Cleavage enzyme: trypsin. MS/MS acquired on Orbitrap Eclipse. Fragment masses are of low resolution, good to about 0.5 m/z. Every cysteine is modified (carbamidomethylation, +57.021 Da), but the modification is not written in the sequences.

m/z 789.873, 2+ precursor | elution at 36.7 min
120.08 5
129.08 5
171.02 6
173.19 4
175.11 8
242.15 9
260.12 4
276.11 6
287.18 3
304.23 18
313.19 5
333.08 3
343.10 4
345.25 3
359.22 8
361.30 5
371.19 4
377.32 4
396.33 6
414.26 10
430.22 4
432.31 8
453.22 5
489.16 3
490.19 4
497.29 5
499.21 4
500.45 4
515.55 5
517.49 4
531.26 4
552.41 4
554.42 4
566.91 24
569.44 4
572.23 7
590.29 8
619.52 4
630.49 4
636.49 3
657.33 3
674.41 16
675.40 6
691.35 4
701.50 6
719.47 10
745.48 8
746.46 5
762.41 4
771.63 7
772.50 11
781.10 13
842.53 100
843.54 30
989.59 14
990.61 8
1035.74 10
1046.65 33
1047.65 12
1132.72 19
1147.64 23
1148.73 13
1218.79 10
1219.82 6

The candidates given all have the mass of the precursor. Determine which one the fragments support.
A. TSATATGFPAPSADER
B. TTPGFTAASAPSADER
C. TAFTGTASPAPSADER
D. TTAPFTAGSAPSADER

A; TSATATGFPAPSADER. Matched fragment ions of the b and y series: 14 for A, 5 for B, 9 for C and 8 for D.

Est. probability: 0.99
Fragment ions: 175.11: y1, 304.23: y2, 490.19: y4, 674.41: y6, 745.48: y7, 842.53: y8, 989.59: y9, 1046.65: y10, 1147.64: y11, 1218.79: y12, 260.12: b3, 361.30: b4, 432.31: b5, 590.29: b7, 287.18: y2-NH3, 657.33: y6-NH3, 242.15: b3-H2O, 414.26: b5-H2O, 719.47: b8-H2O, 1132.72: a13, 781.10: parent-H2O 2+, 120.08: imm(F), 675.40: y6 iso1, 746.46: y7 iso1, 843.54: y8 iso1, 990.61: y9 iso1, 1047.65: y10 iso1, 1148.73: y11 iso1, 1219.82: y12 iso1